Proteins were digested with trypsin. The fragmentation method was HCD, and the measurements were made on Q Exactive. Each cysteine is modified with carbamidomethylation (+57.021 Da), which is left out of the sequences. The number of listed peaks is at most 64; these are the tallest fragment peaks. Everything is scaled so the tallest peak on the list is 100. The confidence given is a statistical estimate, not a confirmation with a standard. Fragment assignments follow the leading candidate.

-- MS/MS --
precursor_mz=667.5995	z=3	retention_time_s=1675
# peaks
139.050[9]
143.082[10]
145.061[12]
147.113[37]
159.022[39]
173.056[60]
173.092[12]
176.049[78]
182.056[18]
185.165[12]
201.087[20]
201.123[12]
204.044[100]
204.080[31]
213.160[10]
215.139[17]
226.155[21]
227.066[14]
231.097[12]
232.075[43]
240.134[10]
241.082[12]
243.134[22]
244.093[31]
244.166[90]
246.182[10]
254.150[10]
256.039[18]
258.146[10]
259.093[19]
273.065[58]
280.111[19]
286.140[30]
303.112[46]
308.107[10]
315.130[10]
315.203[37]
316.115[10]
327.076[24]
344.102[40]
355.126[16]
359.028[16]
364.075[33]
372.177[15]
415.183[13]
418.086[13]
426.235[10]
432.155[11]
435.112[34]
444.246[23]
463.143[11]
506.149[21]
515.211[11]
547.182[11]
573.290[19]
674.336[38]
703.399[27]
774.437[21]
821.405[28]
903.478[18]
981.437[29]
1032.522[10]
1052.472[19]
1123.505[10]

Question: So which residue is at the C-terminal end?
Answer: Lysine (K)

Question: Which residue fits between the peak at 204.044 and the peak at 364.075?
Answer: The match is cysteine (C) with carbamidomethylation: gap 160.031, residue mass 160.031.

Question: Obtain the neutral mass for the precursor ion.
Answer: By the relation M = (m/z − 1.00728) × 3, M is 1999.777 Da.

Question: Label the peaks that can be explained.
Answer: 147.113 is y1 +K; 244.166 is y2 +P; 315.203 is y3 +A; 444.246 is y4 +E; 573.290 is y5 +E; 674.336 is y6 +T; 821.405 is y7 +F; 981.437 is y8 +C; 1052.472 is y9 +A; 1123.505 is y10 +A; 204.044 is b1 +[Carbamyl]-C; 364.075 is b2 +C; 435.112 is b3 +A; 506.149 is b4 +A; 226.155 is y2-H2O; 426.235 is y4-H2O; 176.049 is a1; 303.112 is internal CAA; 315.130 is internal DQA; 316.115 is internal AED; 432.155 is internal CAAE

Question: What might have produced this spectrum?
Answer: {"[Carbamyl]-CCAAEDQAACFTEEAPK": 0.90}

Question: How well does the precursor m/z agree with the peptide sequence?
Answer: The error is +2.8 ppm, given a calculated m/z of 667.5976.